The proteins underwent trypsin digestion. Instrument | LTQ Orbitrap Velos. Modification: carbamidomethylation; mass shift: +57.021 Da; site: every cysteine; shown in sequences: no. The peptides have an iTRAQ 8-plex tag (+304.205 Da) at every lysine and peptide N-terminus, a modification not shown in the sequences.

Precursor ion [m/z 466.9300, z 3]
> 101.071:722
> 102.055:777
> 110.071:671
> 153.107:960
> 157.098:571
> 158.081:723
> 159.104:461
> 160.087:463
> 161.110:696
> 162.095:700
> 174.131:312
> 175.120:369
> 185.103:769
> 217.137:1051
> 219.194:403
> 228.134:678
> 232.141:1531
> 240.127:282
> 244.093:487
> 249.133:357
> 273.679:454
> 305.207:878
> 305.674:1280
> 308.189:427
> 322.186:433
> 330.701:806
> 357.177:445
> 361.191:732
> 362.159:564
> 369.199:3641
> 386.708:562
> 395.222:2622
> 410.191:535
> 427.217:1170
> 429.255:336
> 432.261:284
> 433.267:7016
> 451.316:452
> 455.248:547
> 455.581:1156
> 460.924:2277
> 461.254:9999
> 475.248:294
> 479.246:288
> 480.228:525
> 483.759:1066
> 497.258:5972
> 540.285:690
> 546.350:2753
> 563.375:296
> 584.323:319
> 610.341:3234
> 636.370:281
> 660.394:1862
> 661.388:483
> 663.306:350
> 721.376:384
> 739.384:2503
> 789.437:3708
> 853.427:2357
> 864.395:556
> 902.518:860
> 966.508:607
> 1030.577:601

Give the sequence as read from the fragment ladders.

The precursor at m/z 466.9300, charge 3+, has a neutral mass of 1397.768 Da.

y ions: C-terminus first, starting mass water plus a proton (19.018):
y1 175.120: +156.102 = R
y2 232.141: +57.021 = G
y3 369.199: +137.058 = H
y4 497.258: +128.059 = Q
y5 610.341: +113.083 = L/I
y6 739.384: +129.043 = E
y7 853.427: +114.043 = N
y8 966.508: +113.081 = L/I
MH+ - last y ion: 432.27 = Q with the terminal +304.21

From a start of one proton (1.007), the b ions read from the N-terminal end:
b1 433.267: +432.260 = Q with the terminal +304.21
b2 546.350: +113.083 = L/I
b3 660.394: +114.044 = N
b4 789.437: +129.043 = E
b5 902.518: +113.081 = L/I
b6 1030.577: +128.059 = Q
Difference between MH+ less water and the last b ion: 350.19 = residues not identified by this step

The matched peptide reads QLNELQHGR and has a calculated mass of 1397.768 Da. The mass differences alone cannot distinguish L from I.

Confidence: 99%
Annotation: 101.071 [imm(Q)] | 102.055 [imm(E)] | 110.071 [imm(H)] | 175.120 [y1] | 185.103 [y3 2+] | 228.134 [int. LN] | 232.141 [y2] | 244.093 [int. NE] | 249.133 [y4 2+] | 305.674 [y5 2+] | 357.177 [int. LNE] | 361.191 [y6-H2O 2+] | 369.199 [y3] | 427.217 [y7 2+] | 433.267 [b1] | 460.924 [parent-H2O 3+] | 461.254 [parent-NH3 3+] | 475.248 [y8-NH3 2+] | 479.246 [y4-H2O] | 480.228 [y4-NH3] | 483.759 [y8 2+] | 497.258 [y4] | 546.350 [b2] | 584.323 [b7 2+] | 610.341 [y5] | 660.394 [b3] | 721.376 [y6-H2O] | 739.384 [y6] | 789.437 [b4] | 853.427 [y7] | 902.518 [b5] | 966.508 [y8] | 1030.577 [b6]